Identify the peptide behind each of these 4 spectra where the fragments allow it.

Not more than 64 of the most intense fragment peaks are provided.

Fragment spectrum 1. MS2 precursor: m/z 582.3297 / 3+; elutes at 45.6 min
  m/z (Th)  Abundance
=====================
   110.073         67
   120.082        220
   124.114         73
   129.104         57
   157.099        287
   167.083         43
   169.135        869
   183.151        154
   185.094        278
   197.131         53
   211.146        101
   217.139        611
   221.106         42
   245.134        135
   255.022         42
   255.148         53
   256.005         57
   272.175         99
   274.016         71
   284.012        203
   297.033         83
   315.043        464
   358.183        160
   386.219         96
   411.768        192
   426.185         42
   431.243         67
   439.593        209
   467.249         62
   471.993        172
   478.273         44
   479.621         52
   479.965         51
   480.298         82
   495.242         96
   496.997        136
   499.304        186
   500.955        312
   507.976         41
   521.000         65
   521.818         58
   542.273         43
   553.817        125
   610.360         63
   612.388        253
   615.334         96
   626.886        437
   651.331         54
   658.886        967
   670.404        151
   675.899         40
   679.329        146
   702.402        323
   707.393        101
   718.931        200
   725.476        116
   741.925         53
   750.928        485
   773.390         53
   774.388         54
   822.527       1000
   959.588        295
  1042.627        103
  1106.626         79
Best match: LMPSPIM(+15.99)HPLILNPR, 99%
Precursor error: +8.3 ppm
Peak labels: {"imm(H)": 110.07, "int PS-28": 157.10, "int PS-18": 167.08, "int PI-28": 183.15, "int PS": 185.09, "int PI": 211.15, "a2": 217.14, "b2": 245.13, "y2-17": 255.15, "y2": 272.18, "int PIM(+15.99)": 358.18, "y3": 386.22, "y7^2+": 411.77, "y8^2+": 480.30, "int PIM(+15.99)H": 495.24, "y4": 499.30, "y13^3+": 500.96, "y9-64^2+": 521.82, "int PSPIM(+15.99)": 542.27, "y9^2+": 553.82, "y10^2+": 610.36, "y5": 612.39, "y11-64^2+": 626.89, "y11^2+": 658.89, "y12-64^2+": 670.40, "int PSPIM(+15.99)H": 679.33, "y12^2+": 702.40, "y13-64^2+": 718.93, "y6": 725.48, "y13-18^2+": 741.93, "y13^2+": 750.93, "y7": 822.53, "y8": 959.59, "y9-64": 1042.63, "y9": 1106.63}

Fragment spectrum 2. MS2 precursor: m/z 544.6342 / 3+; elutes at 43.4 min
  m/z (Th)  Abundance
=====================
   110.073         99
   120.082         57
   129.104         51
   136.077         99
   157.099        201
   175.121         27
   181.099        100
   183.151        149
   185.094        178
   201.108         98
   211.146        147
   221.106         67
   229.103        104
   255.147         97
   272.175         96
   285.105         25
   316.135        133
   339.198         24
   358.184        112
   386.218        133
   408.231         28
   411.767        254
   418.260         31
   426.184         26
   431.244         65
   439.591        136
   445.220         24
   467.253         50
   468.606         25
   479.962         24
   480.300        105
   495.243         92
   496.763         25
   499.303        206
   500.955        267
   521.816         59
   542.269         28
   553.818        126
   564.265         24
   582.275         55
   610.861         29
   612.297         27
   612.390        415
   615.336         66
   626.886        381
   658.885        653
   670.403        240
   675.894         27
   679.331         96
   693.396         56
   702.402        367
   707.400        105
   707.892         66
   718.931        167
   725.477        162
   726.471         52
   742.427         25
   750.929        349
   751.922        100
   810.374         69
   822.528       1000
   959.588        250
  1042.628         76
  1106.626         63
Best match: MPSPIM(+15.99)HPLILNPR, 99%
Precursor error: +7.4 ppm
Peak labels: {"imm(H)": 110.07, "int PS-28": 157.10, "y1": 175.12, "int PI-28": 183.15, "int PS": 185.09, "a2": 201.11, "int PI": 211.15, "b2": 229.10, "y2-17": 255.15, "y2": 272.18, "int M(+15.99)H": 285.11, "b3": 316.14, "int PIM(+15.99)": 358.18, "y3": 386.22, "y7^2+": 411.77, "y11^3+": 439.59, "y12^3+": 468.61, "y8^2+": 480.30, "int PIM(+15.99)H": 495.24, "y4": 499.30, "y13^3+": 500.96, "y9-64^2+": 521.82, "int PSPIM(+15.99)": 542.27, "y9^2+": 553.82, "y5": 612.39, "y11-64^2+": 626.89, "y11^2+": 658.89, "y12-64^2+": 670.40, "int PSPIM(+15.99)H": 679.33, "y12-18^2+": 693.40, "y12^2+": 702.40, "y13-64^2+": 718.93, "y6": 725.48, "y13^2+": 750.93, "b7": 810.37, "y7": 822.53, "y8": 959.59, "y9-64": 1042.63, "y9": 1106.63}

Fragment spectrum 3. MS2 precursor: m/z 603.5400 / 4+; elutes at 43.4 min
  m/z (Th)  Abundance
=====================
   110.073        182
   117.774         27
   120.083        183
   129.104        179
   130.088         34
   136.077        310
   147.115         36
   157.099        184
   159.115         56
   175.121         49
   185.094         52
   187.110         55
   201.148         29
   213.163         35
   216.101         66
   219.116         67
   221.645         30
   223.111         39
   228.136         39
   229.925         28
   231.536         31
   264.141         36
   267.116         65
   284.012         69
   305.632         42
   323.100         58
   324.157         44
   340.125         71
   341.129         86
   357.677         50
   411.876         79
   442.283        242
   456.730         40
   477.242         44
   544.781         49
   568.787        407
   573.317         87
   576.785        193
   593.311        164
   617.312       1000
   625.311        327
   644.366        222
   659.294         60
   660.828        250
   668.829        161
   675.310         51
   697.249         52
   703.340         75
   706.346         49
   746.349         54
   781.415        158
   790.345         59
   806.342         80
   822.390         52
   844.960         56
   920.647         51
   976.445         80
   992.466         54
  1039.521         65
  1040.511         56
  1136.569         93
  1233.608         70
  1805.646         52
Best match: YMNHIM(+15.99)VSVSPPEEHAMPIGR, 60% or YM(+15.99)NHIMVSVSPPEEHAMPIGR, 40%
Localization is not certain.
Peak labels (first sequence): {"imm(H)": 110.07, "imm(Y)": 136.08, "int SP-28": 157.10, "int VS-28": 159.12, "y1": 175.12, "int SP": 185.09, "int VS": 187.11, "y4^2+": 221.65, "a2": 267.12, "int PPE": 324.16, "y11^3+": 411.88, "y4": 442.28, "y10^2+": 568.79, "y5": 573.32, "y11^2+": 617.31, "y6": 644.37, "b5": 659.29, "y12^2+": 660.83, "y19^3+": 706.35, "b20^3+": 746.35, "y7": 781.42, "b6": 806.34, "b17-18^2+": 976.45, "y9": 1039.52, "y10": 1136.57, "y11": 1233.61}

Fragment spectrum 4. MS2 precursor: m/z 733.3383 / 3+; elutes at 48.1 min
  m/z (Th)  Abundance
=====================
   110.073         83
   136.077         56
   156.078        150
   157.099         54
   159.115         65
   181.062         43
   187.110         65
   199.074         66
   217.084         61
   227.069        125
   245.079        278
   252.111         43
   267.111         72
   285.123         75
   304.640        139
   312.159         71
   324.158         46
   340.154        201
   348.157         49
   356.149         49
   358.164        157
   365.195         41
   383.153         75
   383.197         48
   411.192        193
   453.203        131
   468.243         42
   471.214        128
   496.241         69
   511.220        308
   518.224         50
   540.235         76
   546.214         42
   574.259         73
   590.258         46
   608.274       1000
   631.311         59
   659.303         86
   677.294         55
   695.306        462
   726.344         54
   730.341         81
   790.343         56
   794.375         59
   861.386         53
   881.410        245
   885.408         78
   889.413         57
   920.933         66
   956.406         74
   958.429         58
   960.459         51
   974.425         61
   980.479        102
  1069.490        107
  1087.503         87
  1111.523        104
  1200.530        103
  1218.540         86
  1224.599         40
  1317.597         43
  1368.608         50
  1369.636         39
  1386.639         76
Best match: EDLAYMNHIMVSVSPPEEH, 99%
Precursor error: +5.0 ppm
Peak labels: {"imm(H)": 110.07, "imm(Y)": 136.08, "y1": 156.08, "int VS-28": 159.12, "int VS": 187.11, "a2": 217.08, "b2-18": 227.07, "b2": 245.08, "int NH": 252.11, "y2-18": 267.11, "y2": 285.12, "y5^2+": 304.64, "int PPE": 324.16, "b3-18": 340.15, "y6^2+": 348.16, "int PEE": 356.15, "b3": 358.16, "int NHI": 365.20, "int MNH": 383.15, "b4-18": 411.19, "int PPEE": 453.20, "int MNHI": 496.24, "y4": 511.22, "b5-18": 574.26, "y5-18": 590.26, "y5": 608.27, "b11^2+": 659.30, "y6-18": 677.29, "y6": 695.31, "y7": 794.38, "y8": 881.41, "y15^2+": 885.41, "y16^2+": 920.93, "b8-18": 956.41, "y9": 980.48, "b9-18": 1069.49, "b9": 1087.50, "y10": 1111.52, "b10-18": 1200.53, "b10": 1218.54, "y11": 1224.60, "b11": 1317.60, "b12-18": 1386.64}

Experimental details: The sample was obtained from Homo sapiens. Fragmentation used: HCD.